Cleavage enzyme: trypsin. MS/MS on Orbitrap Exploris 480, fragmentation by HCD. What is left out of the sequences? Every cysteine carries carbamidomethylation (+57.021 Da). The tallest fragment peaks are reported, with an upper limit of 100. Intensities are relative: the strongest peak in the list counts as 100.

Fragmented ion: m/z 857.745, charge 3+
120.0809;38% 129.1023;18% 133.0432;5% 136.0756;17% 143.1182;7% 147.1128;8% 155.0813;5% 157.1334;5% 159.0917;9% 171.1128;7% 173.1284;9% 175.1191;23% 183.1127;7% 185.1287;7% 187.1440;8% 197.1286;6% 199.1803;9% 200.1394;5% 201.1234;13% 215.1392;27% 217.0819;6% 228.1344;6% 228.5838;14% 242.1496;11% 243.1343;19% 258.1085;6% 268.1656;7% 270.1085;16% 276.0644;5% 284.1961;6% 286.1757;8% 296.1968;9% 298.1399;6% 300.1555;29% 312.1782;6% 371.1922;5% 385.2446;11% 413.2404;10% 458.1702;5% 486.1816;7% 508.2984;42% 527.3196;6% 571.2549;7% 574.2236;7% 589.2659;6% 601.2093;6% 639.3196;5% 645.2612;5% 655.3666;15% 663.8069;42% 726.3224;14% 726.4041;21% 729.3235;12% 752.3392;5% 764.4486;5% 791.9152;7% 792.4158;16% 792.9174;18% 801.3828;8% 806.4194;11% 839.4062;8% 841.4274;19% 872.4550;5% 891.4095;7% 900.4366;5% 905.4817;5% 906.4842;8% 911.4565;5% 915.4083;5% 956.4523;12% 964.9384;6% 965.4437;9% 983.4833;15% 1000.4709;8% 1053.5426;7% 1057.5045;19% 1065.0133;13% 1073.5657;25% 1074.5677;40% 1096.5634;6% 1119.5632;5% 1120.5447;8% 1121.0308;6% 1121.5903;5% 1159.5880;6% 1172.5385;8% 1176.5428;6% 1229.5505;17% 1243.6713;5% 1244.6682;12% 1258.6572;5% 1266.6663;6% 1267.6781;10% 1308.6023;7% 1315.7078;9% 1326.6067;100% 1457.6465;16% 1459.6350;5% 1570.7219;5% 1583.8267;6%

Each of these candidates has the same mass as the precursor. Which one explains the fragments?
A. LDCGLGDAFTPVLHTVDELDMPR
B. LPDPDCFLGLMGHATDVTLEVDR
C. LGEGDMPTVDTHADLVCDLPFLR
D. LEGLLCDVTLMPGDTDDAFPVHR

The answer is D.

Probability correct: 0.99
Assigned peaks: y1 (175.1191), y2 (312.1782), y4 (508.2984), y5 (655.3666), y6 (726.4041), y7 (841.4274), y8 (956.4523), y9 (1057.5045), y10 (1172.5385), y11 (1229.5505), y12 (1326.6067), y12²⁺ (663.8069), y13 (1457.6465), y13²⁺ (729.3235), y14 (1570.7219), b2 (243.1343), b3 (300.1555), b4 (413.2404), b7 (801.3828), b8 (900.4366), y12-H2O (1308.6023), b9-H2O (983.4833), b10-H2O (1096.5634), a2 (215.1392), a4 (385.2446), a8 (872.4550), int(GL-CO) (143.1182), int(PG) (155.0813), int(GL) (171.1128), int(VT-CO) (173.1284), int(VT-H2O) (183.1127), int(PV) (197.1286), int(VT) (201.1234), int(DT) (217.0819), int(PGD) (270.1085), int(CD) (276.0644), int(GLL) (284.1961), int(PGDTD) (486.1816), int(PGDTDD) (601.2093), imm(F) (120.0809), imm(C(cam)) (133.0432)
Another precursor seems to contribute: AITIAGIPQSIIECVK (2+), giving y1 (147.1128), b2 (185.1287), b3 (286.1757), b6 (527.3196), y9 (1073.5657), y11 (1243.6713)